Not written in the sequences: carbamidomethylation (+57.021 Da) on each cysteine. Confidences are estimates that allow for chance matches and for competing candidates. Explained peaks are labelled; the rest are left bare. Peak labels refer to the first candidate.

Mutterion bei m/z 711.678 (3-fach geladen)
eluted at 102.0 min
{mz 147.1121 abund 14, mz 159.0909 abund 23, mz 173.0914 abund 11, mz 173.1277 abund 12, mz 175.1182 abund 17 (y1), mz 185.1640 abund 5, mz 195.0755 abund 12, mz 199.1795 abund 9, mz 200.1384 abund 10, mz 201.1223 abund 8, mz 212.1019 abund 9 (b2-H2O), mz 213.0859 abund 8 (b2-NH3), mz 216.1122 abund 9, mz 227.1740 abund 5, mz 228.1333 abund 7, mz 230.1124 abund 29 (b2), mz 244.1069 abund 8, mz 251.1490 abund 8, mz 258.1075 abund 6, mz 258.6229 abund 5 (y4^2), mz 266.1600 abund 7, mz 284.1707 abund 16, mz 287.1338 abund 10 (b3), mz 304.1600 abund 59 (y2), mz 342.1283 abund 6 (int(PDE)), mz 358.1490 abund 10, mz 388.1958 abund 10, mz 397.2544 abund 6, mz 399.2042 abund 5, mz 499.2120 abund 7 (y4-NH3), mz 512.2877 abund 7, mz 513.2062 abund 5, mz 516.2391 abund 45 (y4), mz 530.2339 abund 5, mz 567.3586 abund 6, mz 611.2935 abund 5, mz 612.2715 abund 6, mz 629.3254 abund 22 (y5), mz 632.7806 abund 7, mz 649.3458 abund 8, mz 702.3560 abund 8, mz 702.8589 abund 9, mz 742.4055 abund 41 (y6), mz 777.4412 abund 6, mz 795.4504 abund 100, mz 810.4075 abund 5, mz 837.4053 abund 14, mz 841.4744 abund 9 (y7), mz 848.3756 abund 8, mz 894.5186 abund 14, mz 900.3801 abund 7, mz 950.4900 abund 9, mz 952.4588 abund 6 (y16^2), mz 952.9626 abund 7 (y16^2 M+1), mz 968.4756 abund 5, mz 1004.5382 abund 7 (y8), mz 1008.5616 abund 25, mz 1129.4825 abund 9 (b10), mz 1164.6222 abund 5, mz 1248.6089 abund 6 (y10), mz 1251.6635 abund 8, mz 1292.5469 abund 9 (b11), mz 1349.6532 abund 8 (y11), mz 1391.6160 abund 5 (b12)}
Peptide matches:
#1 TQGVFNHTEDYVLLPDER - firm
Calculated mass: 2132.0174 Da
Stretches of unproven order: T1-Q2, V4-H7, E9-D10, P15-D16

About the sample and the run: The biological source of the sample is Sparus aurata. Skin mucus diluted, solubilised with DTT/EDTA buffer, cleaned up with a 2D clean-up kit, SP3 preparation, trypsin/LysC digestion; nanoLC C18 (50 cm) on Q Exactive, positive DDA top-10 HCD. Conditions of this sample: material: skin mucus; treatment: hypoxia. The protein sample was treated with trypsin for digestion. The instrument in this experiment was Q Exactive.